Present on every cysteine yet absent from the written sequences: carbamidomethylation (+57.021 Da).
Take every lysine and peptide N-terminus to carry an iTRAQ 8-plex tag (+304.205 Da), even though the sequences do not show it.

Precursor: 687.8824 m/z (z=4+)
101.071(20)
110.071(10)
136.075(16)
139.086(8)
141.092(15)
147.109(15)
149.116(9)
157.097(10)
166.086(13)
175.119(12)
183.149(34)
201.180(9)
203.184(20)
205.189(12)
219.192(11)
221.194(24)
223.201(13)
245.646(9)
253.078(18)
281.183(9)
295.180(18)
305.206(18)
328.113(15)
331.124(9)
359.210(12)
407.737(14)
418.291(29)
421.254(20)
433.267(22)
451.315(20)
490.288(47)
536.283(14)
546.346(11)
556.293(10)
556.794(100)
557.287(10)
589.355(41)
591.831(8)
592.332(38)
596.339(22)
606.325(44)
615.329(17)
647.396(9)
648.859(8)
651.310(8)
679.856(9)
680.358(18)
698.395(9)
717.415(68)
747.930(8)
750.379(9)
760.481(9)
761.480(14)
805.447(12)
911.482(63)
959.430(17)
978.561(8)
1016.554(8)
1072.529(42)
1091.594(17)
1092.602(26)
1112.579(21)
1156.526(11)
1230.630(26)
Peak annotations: 175.119 -> y1 +R; 421.254 -> y3 +VF; 536.283 -> y4 +D; 651.310 -> y5 +D; 750.379 -> y6 +V; 648.859 -> y8++ +NK; 698.395 -> y9++ +V; 747.930 -> y10++ +V; 805.447 -> y11++ +D; 911.482 -> y13++ +PD; 1016.554 -> y15++ +PL; 433.267 -> b1 +Q; 490.288 -> b2 +G; 589.355 -> b3 +V; 717.415 -> b4 +Q; 328.113 -> internal PDD; 647.396 -> internal KVD; 101.071 -> immonium Q
ID: QGVQPLPDDVVNKVDDVFR
How sure: 99%
Could also be: none
Calculated mass: 2747.5068 Da
Share of listed intensity explained: 32%
Bond coverage: 14 of 18
Protein's organism: Penaeus vannamei
Neutral mass: 2747.500 Da
Stretches of unproven order: P5-L6, P7-D8, N12-K13, V17-F18

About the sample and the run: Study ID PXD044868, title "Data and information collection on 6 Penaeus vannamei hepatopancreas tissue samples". The sample was sourced from Penaeus vannamei. The sample: material: hepatopancreas; treatment: white spot syndrome virus infection; time: 12 h post infection. The proteins were cleaved with trypsin. Acquisition instrument: Q Exactive HF.